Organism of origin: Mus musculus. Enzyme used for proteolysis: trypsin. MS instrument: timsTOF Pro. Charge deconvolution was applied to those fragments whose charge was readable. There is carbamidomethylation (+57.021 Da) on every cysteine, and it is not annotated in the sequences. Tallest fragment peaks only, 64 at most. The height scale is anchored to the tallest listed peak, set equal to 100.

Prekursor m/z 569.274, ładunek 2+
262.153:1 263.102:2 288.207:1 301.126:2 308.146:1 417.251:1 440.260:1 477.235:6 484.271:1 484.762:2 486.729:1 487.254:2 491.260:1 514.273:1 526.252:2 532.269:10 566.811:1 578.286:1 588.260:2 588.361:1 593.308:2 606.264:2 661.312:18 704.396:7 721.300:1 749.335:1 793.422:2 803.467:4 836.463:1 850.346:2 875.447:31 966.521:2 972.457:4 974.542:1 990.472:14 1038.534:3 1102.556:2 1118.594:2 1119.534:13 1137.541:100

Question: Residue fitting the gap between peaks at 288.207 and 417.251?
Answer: Gap 129.044: glutamate (E), residue mass 129.043.

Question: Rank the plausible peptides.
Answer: {"FDK[hydroxyisobutyryl]EDEIR": "fairly high, 90%"}

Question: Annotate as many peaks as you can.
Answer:
- 263.102: b2
- 288.207: y2
- 417.251: y3
- 477.235: b3
- 486.729: y7-H2O++
- 532.269: y4
- 588.260: b4-H2O
- 661.312: y5
- 721.300: b5
- 850.346: b6
- 875.447: y6
- 972.457: y7-H2O
- 990.472: y7
- 1137.541: p